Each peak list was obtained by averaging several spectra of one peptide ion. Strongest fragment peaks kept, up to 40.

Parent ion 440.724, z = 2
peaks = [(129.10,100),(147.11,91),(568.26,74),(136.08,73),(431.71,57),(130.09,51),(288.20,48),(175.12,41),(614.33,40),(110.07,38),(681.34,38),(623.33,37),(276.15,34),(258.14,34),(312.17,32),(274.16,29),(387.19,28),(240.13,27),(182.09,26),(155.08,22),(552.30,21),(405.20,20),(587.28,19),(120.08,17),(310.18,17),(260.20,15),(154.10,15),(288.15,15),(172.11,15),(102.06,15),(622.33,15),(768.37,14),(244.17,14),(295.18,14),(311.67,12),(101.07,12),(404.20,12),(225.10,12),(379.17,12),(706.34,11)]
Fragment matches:
mz,ion
147.11,y(1) +K
276.15,y(2) +E
405.20,y(3) +E
568.26,y(4) +Y
681.34,y(5) +I
129.10,y(1)-H2O
130.09,y(1)-NH3
258.14,y(2)-H2O
387.19,y(3)-H2O
182.09,b(2)-H2O
295.18,b(3)-H2O
587.28,b(5)-H2O
101.07,a(1)
172.11,a(2)
102.06,E immonium
136.08,Y immonium
Interpretation: QAIYEEK (very high)
PTMs: none; Monoisotopic mass: 879.4338 Da; Share of listed intensity explained: 53%; Backbone bonds with an ion: 5 of 6; Protein match: DNA polymerase III subunit tau (dnaX, P06710); Residues: 604-610; Order taken from the database: Q1-A2

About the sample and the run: The sample is from Escherichia coli. The peptide ions were fragmented by HCD.